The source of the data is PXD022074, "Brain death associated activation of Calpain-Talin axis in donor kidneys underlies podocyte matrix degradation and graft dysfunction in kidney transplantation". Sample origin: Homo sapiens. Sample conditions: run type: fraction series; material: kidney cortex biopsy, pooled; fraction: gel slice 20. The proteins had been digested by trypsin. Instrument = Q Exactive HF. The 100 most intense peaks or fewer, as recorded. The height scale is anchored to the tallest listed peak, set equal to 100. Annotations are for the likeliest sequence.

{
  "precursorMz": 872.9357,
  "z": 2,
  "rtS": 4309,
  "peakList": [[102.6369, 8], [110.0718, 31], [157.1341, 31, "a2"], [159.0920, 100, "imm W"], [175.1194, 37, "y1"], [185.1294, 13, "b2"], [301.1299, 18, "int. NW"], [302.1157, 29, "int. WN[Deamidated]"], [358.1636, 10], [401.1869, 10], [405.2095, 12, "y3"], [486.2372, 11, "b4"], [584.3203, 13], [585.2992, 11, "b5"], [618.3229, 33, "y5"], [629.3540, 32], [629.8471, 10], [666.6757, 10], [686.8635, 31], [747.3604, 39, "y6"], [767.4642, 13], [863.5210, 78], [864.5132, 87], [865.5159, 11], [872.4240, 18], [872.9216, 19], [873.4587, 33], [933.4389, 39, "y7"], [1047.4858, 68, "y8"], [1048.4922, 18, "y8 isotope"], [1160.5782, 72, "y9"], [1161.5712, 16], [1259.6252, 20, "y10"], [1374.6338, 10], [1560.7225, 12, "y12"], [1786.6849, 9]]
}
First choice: AIWN[Deamidated]VINWENVTER 95%
Calculated mass: 1743.8580 Da; Precursor mass error: -0.7 ppm; Share of listed intensity explained: 56%; From protein: Superoxide dismutase [Mn], mitochondrial (SOD2, P04179); Species: Homo sapiens